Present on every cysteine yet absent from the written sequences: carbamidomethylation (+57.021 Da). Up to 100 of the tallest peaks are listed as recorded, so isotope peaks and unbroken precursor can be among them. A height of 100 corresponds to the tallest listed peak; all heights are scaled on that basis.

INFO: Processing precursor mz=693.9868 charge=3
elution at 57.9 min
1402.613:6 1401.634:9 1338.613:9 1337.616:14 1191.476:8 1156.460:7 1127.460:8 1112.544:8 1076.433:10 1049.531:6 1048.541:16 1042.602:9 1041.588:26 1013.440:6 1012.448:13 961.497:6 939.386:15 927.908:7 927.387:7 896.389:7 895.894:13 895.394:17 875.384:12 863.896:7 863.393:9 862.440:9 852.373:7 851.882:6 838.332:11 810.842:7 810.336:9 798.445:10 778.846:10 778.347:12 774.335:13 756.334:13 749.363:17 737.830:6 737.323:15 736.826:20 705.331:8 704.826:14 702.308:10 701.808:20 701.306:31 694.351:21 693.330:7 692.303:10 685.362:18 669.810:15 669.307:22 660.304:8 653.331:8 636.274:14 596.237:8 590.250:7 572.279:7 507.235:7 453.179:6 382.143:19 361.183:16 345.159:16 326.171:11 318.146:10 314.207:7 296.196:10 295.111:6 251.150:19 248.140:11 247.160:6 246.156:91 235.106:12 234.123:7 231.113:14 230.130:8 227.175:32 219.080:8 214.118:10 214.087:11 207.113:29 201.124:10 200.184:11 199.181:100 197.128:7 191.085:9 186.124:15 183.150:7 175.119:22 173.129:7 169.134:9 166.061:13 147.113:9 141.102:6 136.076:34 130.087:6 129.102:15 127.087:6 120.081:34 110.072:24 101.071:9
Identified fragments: 110.07: imm. H, 120.08: imm. F, 175.12: y1, 199.18: a2, 200.18: a2 M+1, 227.18: b2, 246.16: y2, 247.16: y2 M+1, 296.20: b3-H2O, 314.21: b3, 326.17: PID internal, 361.18: y3, 382.14: SFM[Oxidation] internal, 453.18: SFM[Oxidation]A internal, 590.25: y5, 596.24: y10(2+), 669.31: y12-CH4SO(2+), 669.81: y12-CH4SO(2+) M+1, 692.30: y12-H2O(2+), 701.31: y12(2+), 701.81: y12(2+) M+1, 702.31: y12(2+) M+2, 704.83: y13-CH4SO(2+), 705.33: y13-CH4SO(2+) M+1, 736.83: y13(2+), 737.32: y13(2+) M+1, 737.83: y13(2+) M+2, 774.34: y7-CH4SO, 778.35: y14-CH4SO(2+), 778.85: y14-CH4SO(2+) M+1, 810.34: y14(2+), 810.84: y14(2+) M+1, 838.33: y7, 851.88: b15-NH3(2+), 875.38: y8-CH4SO, 895.39: y16-CH4SO(2+), 895.89: y16-CH4SO(2+) M+1, 896.39: y16-CH4SO(2+) M+2, 927.39: y16(2+), 939.39: y8, 1012.45: y9-CH4SO, 1076.43: y9, 1191.48: y10, 1337.62: y12-CH4SO, 1338.61: y12-CH4SO M+1
Peptide call: LLSFM[Oxidation]APIDHTTM[Oxidation]NDDAR, near certain
Mods: oxidation on M5 and oxidation on M13 | Elemental formula: C87H138N24O31S2 | Precursor mass error: -0.7 ppm | Share of listed intensity explained: 56% | Backbone bonds with an ion: 13 of 17 | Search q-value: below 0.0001 | Protein match: Protein AATF (AATF, Q9NY61) | Position in protein: 523-540 | Neutral mass: 2078.939 Da

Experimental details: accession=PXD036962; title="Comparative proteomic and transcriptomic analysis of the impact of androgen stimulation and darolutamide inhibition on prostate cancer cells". Biological source: Homo sapiens. Recorded for this sample: strain: VCaP; material: prostate cancer cell line. The proteins were cleaved with trypsin. MS2 spectra: HCD, acquired on Q Exactive Plus.